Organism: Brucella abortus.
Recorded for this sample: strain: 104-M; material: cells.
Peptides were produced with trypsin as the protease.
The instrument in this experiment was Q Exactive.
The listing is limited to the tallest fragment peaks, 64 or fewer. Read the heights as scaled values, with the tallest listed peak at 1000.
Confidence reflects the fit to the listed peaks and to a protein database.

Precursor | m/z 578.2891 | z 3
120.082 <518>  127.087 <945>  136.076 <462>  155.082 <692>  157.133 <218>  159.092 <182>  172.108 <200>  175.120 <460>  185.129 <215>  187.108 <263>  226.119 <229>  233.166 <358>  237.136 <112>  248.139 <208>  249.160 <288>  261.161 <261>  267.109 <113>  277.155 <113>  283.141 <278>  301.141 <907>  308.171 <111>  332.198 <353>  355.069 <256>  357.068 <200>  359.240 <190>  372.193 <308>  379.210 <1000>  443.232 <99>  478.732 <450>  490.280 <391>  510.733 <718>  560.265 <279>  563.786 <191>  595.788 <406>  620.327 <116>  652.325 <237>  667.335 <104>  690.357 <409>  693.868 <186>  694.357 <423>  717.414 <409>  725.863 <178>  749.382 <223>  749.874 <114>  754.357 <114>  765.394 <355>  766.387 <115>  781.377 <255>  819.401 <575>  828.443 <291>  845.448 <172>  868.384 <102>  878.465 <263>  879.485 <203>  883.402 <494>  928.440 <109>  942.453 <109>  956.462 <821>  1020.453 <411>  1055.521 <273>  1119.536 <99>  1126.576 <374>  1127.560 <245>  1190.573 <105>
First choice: GPQFIAVHEM[+15.9949]LDGFR
Chance of being right: 99%
PTMs: oxidation on M10; Theoretical neutral mass: 1731.8403 Da; Error: +3.0 ppm; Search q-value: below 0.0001; Organism: Brucella abortus; Precursor neutral mass: 1731.845 Da; Residues the ladder does not order: G1-P2, M10-D12, G13-F14
Matched peaks: {"y1": 175.120, "y3": 379.210, "y6": 754.357, "y7": 883.402, "y8": 1020.453, "y8^2": 510.733, "y9": 1119.536, "y9^2": 560.265, "y10": 1190.573, "y10^2": 595.788, "y11^2": 652.325, "y12^2": 725.863, "b2": 155.082, "b3": 283.141, "y6-CH4SO": 690.357, "y7-CH4SO": 819.401, "y8-CH4SO": 956.462, "y8-CH4SO^2": 478.732, "y10-CH4SO^2": 563.786, "y11-CH4SO^2": 620.327, "y12-CH4SO^2": 693.868, "y13-NH3^2": 781.377, "a2": 127.087, "AVH internal": 308.171, "FIA internal": 332.198, "imm(F)": 120.082}